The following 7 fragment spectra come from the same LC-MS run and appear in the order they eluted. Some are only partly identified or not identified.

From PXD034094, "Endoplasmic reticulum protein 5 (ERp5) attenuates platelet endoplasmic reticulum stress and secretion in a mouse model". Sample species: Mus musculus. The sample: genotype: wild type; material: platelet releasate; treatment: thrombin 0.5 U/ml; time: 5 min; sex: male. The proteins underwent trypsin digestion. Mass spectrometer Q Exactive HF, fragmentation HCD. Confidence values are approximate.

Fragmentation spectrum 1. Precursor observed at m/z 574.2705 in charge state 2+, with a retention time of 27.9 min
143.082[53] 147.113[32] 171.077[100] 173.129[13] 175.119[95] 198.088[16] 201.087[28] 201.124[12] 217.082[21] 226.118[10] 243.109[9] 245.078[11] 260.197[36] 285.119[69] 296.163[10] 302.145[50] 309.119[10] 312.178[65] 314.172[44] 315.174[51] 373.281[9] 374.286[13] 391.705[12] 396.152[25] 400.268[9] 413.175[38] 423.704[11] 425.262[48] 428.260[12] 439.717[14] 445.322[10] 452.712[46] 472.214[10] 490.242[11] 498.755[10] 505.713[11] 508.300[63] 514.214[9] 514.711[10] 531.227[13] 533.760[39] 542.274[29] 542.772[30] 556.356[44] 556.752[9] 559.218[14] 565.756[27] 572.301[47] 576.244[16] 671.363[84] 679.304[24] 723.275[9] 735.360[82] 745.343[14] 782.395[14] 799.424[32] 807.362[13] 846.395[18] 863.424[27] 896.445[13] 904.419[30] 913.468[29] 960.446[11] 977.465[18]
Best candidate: [Delta:H(2)C(2)]-SGNQYM[Oxidation]LHR, 85%
Theoretical neutral mass: 1146.5240 Da
Precursor error: +2.1 ppm
Explained intensity: 59%
Fragment annotation:
* 171.08 = b(2)
* 175.12 = y(1)
* 671.36 = y(5)-CH4SO
* 735.36 = y(5)
* 285.12 = b(3)
* 312.18 = y(2)
* 508.30 = y(4)-CH4SO
* 143.08 = a(2)
* 425.26 = y(3)
* 572.30 = y(4)
* 413.18 = b(4)
* 799.42 = y(6)-CH4SO
* 542.77 = precursor-CH4SO(2+)+i
* 913.47 = y(7)-CH4SO
* 542.27 = precursor-CH4SO(2+)
* 863.42 = y(6)
* 565.76 = precursor-NH3(2+)
* 396.15 = b(4)-NH3
* 846.40 = y(6)-NH3
* 977.47 = y(7)
* 576.24 = b(5)
* 559.22 = b(5)-NH3
* 423.70 = y(6)-NH3(2+)
* 960.45 = y(7)-NH3
* 723.28 = b(6)
* 243.11 = NQ internal

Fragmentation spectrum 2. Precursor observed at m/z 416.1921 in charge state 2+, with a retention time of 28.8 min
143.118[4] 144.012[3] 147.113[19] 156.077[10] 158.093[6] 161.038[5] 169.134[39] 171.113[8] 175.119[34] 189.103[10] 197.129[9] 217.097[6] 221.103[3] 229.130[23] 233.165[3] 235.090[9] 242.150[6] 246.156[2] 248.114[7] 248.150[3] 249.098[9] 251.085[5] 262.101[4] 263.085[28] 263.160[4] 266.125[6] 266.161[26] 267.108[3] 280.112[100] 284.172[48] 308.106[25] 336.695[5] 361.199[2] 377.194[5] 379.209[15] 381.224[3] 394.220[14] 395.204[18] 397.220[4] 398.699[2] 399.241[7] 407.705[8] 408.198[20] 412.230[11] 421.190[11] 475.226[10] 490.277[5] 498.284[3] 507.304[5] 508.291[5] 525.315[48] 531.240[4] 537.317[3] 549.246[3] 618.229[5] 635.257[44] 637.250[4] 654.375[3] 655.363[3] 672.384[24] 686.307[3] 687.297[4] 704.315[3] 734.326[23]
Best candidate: PVC[Carbamidomethyl]GQDR, 95%
Theoretical neutral mass: 830.3705 Da
Precursor error: -1.0 ppm
Explained intensity: 21%
Fragment annotation:
* 635.26 = y(5)
* 169.13 = a(2)
* 175.12 = y(1)
* 734.33 = y(6)
* 475.23 = y(4)
* 197.13 = b(2)
* 158.09 = y(1)-NH3
* 618.23 = y(5)-NH3

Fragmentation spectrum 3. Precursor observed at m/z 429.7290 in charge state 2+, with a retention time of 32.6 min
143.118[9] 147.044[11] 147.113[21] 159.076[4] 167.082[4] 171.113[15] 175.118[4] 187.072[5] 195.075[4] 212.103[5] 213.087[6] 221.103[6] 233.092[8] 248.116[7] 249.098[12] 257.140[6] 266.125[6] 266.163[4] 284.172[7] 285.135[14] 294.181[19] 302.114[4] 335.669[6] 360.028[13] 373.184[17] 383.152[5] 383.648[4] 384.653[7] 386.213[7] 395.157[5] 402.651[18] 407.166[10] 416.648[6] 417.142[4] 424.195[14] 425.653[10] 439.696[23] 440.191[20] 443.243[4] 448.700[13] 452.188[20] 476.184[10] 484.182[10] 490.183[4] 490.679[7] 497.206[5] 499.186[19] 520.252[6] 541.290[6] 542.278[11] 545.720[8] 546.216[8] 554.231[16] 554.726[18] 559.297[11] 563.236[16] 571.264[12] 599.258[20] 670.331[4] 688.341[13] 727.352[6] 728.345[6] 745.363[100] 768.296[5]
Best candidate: LGEQHFK, 90%
Theoretical neutral mass: 857.4396 Da
Precursor error: +4.5 ppm
Explained intensity: 36%
Fragment annotation:
* 745.36 = y(6)
* 147.11 = y(1)
* 452.19 = GEQH internal
* 294.18 = y(2)
* 373.18 = y(6)(2+)
* 171.11 = b(2)
* 688.34 = y(5)
* 542.28 = y(4)-NH3
* 559.30 = y(4)
* 143.12 = a(2)
* 727.35 = y(6)-H2O
* 335.67 = y(5)-H2O(2+)
* 541.29 = y(4)-H2O
* 670.33 = y(5)-H2O

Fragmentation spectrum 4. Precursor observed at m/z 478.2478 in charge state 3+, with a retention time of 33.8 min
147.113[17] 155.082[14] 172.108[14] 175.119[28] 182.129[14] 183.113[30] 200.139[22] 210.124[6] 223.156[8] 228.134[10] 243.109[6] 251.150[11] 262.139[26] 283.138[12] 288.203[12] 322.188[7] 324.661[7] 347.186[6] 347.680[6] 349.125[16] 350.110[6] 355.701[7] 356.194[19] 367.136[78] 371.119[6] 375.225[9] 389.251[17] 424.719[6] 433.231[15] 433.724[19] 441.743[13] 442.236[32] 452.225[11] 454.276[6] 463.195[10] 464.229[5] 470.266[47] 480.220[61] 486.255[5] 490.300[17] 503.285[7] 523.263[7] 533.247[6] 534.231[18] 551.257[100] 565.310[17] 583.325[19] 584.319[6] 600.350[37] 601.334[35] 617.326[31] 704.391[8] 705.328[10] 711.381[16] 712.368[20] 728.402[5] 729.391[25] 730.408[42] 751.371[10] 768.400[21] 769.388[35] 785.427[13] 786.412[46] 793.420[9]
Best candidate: DNHLAPGQQT[Dehydrated]TLR, 70%
Fragment annotation:
* 551.26 = b(5)
* 367.14 = b(3)
* 480.22 = b(4)
* 600.35 = y(5)
* 175.12 = y(1)
* 768.40 = y(7)-NH3
* 356.19 = y(6)-NH3(2+)
* 583.33 = y(5)-NH3
* 534.23 = b(5)-NH3
* 389.25 = y(3)
* 711.38 = y(6)-NH3
* 349.13 = b(3)-H2O
* 433.23 = y(8)-NH3(2+)
* 155.08 = PG internal
* 785.43 = y(7)
* 441.74 = y(8)(2+)
* 288.20 = y(2)
* 283.14 = PGQ internal
* 452.23 = a(4)
* 251.15 = HL internal
* 463.20 = b(4)-NH3
* 228.13 = y(4)-NH3(2+)
* 705.33 = b(7)
* 223.16 = HL-CO internal
* 523.26 = a(5)
* 322.19 = HLA internal
* 324.66 = b(6)(2+)
* 355.70 = y(6)-H2O(2+)
* 454.28 = y(4)-H2O
* 533.25 = b(5)-H2O
* 350.11 = b(3)-NH3
* 728.40 = y(6)

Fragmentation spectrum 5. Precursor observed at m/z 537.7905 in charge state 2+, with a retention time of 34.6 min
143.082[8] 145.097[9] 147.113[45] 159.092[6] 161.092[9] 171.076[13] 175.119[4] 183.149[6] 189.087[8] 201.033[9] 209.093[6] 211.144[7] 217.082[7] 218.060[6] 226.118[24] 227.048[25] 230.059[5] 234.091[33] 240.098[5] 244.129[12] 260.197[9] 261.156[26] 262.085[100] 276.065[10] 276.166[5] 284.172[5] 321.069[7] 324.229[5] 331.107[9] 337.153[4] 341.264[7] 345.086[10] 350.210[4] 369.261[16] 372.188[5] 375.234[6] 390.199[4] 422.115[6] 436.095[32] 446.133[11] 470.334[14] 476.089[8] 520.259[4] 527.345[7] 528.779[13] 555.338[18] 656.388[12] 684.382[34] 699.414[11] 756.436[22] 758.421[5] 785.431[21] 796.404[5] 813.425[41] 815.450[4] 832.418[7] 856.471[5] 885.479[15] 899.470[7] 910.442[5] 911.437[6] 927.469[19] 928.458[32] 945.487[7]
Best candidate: RLVWEENK picked at isotope +1, 98%
Theoretical neutral mass: 1072.5665 Da
Explained intensity: 36%
Fragment annotation:
* 147.11 = y(1)
* 813.43 = b(6)
* 684.38 = b(5)
* 261.16 = y(2)
* 785.43 = a(6)
* 927.47 = b(7)
* 555.34 = b(4)
* 369.26 = b(3)
* 528.78 = precursor-NH3(2+)
* 244.13 = y(2)-NH3
* 656.39 = a(5)
* 527.35 = a(4)
* 341.26 = a(3)
* 899.47 = y(7)-H2O
* 159.09 = Imm-W
* 910.44 = b(7)-NH3
* 372.19 = y(3)-H2O
* 796.40 = b(6)-NH3
* 390.20 = y(3)

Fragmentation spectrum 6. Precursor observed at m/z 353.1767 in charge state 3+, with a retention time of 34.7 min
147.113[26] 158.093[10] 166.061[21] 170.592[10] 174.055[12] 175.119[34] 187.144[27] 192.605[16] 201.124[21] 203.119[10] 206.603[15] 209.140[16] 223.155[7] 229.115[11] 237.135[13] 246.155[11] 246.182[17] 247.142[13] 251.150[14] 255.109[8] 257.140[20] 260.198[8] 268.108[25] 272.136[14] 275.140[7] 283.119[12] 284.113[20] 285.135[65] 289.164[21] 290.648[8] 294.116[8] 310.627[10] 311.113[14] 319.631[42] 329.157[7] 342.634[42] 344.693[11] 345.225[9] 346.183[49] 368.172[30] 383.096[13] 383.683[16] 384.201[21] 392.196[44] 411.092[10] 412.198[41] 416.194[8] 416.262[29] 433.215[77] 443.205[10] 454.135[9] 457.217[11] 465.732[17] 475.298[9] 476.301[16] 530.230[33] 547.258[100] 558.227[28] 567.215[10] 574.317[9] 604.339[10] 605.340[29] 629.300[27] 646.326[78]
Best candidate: [Delta:H(2)C(2)]-TFHVNSGNR, 90%
Theoretical neutral mass: 1056.5101 Da
Precursor error: -1.7 ppm
Explained intensity: 54%
Fragment annotation:
* 547.26 = y(5)
* 646.33 = y(6)
* 433.22 = y(4)
* 285.14 = FH internal
* 346.18 = y(3)
* 392.20 = y(7)(2+)
* 412.20 = b(3)
* 175.12 = y(1)
* 530.23 = y(5)-NH3
* 629.30 = y(6)-NH3
* 289.16 = y(2)
* 384.20 = a(3)
* 257.14 = FH-CO internal
* 465.73 = y(8)(2+)
* 383.68 = y(7)-NH3(2+)
* 209.14 = HV-CO internal
* 206.60 = b(3)(2+)
* 272.14 = y(2)-NH3
* 237.14 = HV internal
* 247.14 = a(2)
* 457.22 = y(8)-NH3(2+)
* 158.09 = y(1)-NH3
* 275.14 = b(2)
* 329.16 = y(3)-NH3

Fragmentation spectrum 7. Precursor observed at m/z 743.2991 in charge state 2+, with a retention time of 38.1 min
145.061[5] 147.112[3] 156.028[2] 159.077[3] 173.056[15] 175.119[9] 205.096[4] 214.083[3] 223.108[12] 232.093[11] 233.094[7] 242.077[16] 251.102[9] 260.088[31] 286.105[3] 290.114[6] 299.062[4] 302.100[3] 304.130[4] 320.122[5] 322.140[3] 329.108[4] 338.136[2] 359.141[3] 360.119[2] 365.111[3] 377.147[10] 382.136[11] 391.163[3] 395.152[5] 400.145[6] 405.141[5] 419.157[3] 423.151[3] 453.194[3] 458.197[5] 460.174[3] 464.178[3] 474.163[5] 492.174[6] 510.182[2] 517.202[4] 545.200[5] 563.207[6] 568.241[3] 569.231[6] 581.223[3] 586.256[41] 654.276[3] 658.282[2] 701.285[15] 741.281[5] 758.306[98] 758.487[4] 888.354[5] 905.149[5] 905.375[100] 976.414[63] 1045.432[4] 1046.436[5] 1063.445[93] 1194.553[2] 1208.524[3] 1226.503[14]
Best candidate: DGSYSAFGDQN[Ammonia-loss]GER, 40%
Fragment annotation:
* 905.38 = y(8)
* 758.31 = y(7)
* 1063.45 = y(10)
* 976.41 = y(9)
* 586.26 = y(5)
* 260.09 = b(3)
* 242.08 = b(3)-H2O
* 173.06 = b(2)
* 701.29 = y(6)
* 1226.50 = y(11)
* 223.11 = SY-CO internal
* 232.09 = a(3)
* 251.10 = SY internal
* 175.12 = y(1)
* 233.09 = SY-H2O internal
* 563.21 = b(6)-H2O
* 569.23 = y(5)-NH3
* 492.17 = b(5)-H2O
* 458.20 = y(4)
* 145.06 = a(2)
* 741.28 = y(7)-NH3
* 320.12 = FGD internal
* 888.35 = y(8)-NH3
* 405.14 = b(4)-H2O
* 1046.44 = y(10)-H2O+i
* 304.13 = YSA-H2O internal
* 205.10 = FG internal
* 1045.43 = y(10)-H2O
* 391.16 = AFGD internal
* 159.08 = SA internal
* 568.24 = y(5)-H2O
* 453.19 = y(8)(2+)
* 322.14 = YSA internal
* 581.22 = b(6)
* 423.15 = b(4)
* 510.18 = b(5)
* 338.14 = SYS internal